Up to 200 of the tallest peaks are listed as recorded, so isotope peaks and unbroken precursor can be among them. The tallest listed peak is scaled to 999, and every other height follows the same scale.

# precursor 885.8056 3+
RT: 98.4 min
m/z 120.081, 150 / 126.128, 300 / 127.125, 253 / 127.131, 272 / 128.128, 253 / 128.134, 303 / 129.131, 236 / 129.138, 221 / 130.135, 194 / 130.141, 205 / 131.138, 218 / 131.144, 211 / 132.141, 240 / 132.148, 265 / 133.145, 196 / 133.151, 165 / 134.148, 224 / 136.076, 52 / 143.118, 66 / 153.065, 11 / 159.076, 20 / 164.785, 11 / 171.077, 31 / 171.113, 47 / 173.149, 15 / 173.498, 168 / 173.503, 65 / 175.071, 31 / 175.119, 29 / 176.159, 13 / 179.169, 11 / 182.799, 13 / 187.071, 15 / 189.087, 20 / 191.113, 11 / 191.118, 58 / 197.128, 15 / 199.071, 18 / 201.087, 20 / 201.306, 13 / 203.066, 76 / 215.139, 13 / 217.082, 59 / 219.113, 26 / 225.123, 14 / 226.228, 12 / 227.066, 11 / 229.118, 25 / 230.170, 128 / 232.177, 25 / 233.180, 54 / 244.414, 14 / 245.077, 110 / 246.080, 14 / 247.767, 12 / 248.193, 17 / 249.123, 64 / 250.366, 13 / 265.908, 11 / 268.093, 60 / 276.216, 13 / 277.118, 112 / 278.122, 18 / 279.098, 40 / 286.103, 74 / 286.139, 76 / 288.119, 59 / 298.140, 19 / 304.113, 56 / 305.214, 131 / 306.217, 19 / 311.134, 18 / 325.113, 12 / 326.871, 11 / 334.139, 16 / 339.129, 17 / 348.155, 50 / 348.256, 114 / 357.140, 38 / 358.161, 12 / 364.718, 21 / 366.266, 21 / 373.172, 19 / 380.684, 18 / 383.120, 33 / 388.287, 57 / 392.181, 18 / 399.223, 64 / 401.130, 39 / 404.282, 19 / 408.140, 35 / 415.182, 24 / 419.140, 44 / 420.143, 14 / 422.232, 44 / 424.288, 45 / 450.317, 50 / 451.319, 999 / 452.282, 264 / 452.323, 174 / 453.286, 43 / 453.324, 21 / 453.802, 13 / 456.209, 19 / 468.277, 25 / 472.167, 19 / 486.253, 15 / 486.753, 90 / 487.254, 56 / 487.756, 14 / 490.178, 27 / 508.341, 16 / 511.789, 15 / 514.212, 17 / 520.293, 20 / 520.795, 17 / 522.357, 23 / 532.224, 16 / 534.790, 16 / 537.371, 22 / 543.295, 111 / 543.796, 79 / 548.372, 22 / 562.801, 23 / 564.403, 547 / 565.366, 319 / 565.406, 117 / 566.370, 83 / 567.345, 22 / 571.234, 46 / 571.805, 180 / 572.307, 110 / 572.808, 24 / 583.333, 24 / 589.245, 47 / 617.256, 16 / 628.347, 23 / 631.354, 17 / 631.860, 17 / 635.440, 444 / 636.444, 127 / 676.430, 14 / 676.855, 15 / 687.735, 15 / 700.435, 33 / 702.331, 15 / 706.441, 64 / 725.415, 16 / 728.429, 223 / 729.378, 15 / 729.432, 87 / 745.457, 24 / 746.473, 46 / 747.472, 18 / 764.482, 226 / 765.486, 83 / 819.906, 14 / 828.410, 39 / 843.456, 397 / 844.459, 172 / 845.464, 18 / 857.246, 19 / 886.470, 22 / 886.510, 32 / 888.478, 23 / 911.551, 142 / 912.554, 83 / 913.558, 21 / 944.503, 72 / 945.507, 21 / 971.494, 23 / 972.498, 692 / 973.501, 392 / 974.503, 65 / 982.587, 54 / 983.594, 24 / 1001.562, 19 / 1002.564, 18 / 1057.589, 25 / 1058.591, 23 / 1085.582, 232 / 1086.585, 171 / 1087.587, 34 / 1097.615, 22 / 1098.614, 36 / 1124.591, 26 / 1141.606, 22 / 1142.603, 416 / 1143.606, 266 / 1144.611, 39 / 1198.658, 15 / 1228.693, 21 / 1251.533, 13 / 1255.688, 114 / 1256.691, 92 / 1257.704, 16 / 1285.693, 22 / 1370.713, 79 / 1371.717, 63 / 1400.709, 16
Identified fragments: 451.319 y(1), 564.403 y(2), 635.440 y(3), 764.482 y(4), 911.551 y(5), 982.587 y(6), 1097.615 y(7), 1198.658 y(8), 1285.693 y(9), 1400.709 y(10), 452.282 b(1), 565.366 b(2), 728.429 b(3), 843.456 b(4), 972.498 b(5), 1085.582 b(6), 1142.603 b(7), 1255.688 b(8), 1370.713 b(9), 746.473 y(4)-H2O, 1124.591 b(7)-H2O, 424.288 a(1), 537.371 a(2), 700.435 a(3), 944.503 a(5), 1057.589 a(6), 143.118 internal-LG-CO, 159.076 internal-DA-CO, 171.077 internal-ST-H2O, 171.113 internal-LG, 175.071 internal-DS-CO, 187.071 internal-DA, 189.087 internal-ST, 191.118 internal-AF-CO, 199.071 internal-TD-H2O, 201.087 internal-EA, 203.066 internal-DS, 217.082 internal-TD, 219.113 internal-AF, 227.066 internal-DE-H2O, 229.118 internal-LD, 245.077 internal-DE, 249.123 internal-FE-CO, 277.118 internal-FE, 279.098 internal-YD, 286.103 internal-DST-H2O, 286.139 internal-GLD, 288.119 internal-TDA, 304.113 internal-DST, 334.139 internal-DAF, 348.155 internal-AFE, 358.161 internal-DEL, 373.172 internal-GLDS, 392.181 internal-LYD, 399.223 internal-LGLD, 408.140 internal-YDE, 415.182 internal-DELG, 419.140 internal-DSTD, 120.081 imm. F, 136.076 imm. Y, 305.214 intact tag, 126.128 tag reporter, 127.125 tag reporter, 127.131 tag reporter, 128.128 tag reporter, 128.134 tag reporter, 129.131 tag reporter, 129.138 tag reporter, 130.135 tag reporter, 130.141 tag reporter, 131.138 tag reporter, 131.144 tag reporter, 132.141 tag reporter, 132.148 tag reporter, 133.145 tag reporter, 133.151 tag reporter, 134.148 tag reporter, 246.080 internal-DE M+1, 278.122 internal-FE M+1, 306.217 intact tag M+1, 420.143 internal-DSTD M+1, 452.323 y(1) M+1, 453.286 b(1) M+1, 453.324 y(1) M+2, 565.406 y(2) M+1, 566.370 b(2) M+1, 636.444 y(3) M+1, 729.432 b(3) M+1, 747.472 y(4)-H2O M+1, 765.486 y(4) M+1, 844.459 b(4) M+1, 845.464 b(4) M+2, 912.554 y(5) M+1, 913.558 y(5) M+2, 945.507 a(5) M+1, 973.501 b(5) M+1, 974.503 b(5) M+2, 983.594 y(6) M+1, 1058.591 a(6) M+1, 1086.585 b(6) M+1, 1087.587 b(6) M+2, 1143.606 b(7) M+1, 1144.611 b(7) M+2, 1256.691 b(8) M+1, 1257.704 b(8) M+2, 1371.717 b(9) M+1
Matches:
#1 (+304.21)-FLYDELGLDSTDAFEALK(+304.21) [99%]
PTMs: a TMTpro tag on the N-terminus and a TMTpro tag on K18
Precursor mass error: -1.0 ppm
Matched intensity: 82%
Organism: Rattus norvegicus
Observed mass: 2654.395 Da

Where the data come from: The sample under study is from Rattus norvegicus. Recorded for this sample: material: whole brain. Cleaved with trypsin. For these measurements the instrument was Orbitrap Fusion and fragmentation was done by HCD.